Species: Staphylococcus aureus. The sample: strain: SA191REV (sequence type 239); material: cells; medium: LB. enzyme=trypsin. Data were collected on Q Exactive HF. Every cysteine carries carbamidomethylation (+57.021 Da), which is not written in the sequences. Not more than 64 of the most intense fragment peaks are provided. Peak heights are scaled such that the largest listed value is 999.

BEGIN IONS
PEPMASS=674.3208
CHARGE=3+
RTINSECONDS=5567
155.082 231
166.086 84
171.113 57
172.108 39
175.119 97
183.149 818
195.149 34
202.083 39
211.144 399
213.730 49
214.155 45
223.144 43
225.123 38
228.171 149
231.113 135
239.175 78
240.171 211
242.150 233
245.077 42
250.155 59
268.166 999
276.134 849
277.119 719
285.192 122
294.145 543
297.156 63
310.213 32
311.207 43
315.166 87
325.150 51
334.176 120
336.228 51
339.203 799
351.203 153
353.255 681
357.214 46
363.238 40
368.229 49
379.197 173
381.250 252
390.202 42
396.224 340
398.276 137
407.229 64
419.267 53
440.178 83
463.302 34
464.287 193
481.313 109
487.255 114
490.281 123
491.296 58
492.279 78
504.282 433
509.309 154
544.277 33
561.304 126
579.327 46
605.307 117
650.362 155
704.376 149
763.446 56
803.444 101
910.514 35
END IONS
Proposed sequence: NSIIDEEDSSQVVDAMLR
Probability correct: 90%
Runners-up: -
Elemental formula: C82H137N23O34S
Theoretical neutral mass: 2019.9419 Da
Precursor error: -0.7 ppm
Backbone bonds with an ion: 7 of 17
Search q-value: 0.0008
Source protein: Protein translocase subunit SecA 1 (secA1, Q99VM2)
Location: 621-638
Protein's organism: Staphylococcus aureus
Residues the ladder does not order: N1-S2, I4-Q11, A15-L17
Fragment annotation: 175.119 [y1+], 490.281 [y4+], 605.307 [y5+], 704.376 [y6+], 803.444 [y7+], 202.083 [b2+], 315.166 [b3+], 544.277 [y10-H2O++], 297.156 [b3-H2O+]